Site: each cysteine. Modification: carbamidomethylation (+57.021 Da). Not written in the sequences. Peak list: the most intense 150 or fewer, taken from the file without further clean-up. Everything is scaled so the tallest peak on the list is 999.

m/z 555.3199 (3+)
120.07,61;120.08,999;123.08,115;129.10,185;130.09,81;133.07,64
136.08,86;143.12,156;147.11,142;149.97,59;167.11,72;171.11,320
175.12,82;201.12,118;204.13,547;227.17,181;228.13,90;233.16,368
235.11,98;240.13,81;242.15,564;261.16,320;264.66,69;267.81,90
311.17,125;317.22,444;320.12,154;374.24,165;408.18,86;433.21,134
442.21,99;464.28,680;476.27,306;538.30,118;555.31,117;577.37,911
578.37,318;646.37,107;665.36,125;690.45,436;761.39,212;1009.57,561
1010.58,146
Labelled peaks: 147.11 [y1], 204.13 [y2], 317.22 [y3], 464.28 [y4], 577.37 [y5], 690.45 [y6], 1009.57 [y9], 171.11 [b2], 242.15 [b3], 129.10 [y1-H2O], 130.09 [y1-NH3], 538.30 [b6-H2O], 143.12 [a2], 227.17 [internal IL], 228.13 [internal IN], 233.16 [internal FI-CO], 261.16 [internal FI], 320.12 [internal GDF], 374.24 [internal FIL], 433.21 [internal GDFI], 120.08 [immonium F], 578.37 [y5 iso1], 1010.58 [y9 iso1]
Best hit: VAAINSVGDFILFLGK
Certainty: 99%
Other contenders: none in contention
PTMs: none; Molecular formula: C79H126N18O21; Precursor error: +2.0 ppm; Bond coverage: 9 of 15; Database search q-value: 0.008; Protein: Choline transporter-like protein (MEDL_39731, A0A8S3TC62); Taxon: Mytilus edulis

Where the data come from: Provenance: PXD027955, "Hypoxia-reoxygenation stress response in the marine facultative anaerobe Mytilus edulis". Species of origin: Mytilus edulis. Sample conditions: material: digestive gland mitochondria; extract: phosphoprotein enrichment; treatment: hypoxia-reoxygenation (10 min anoxia, 15 min reoxygenation). The protease used was trypsin. Instrument used: Q Exactive.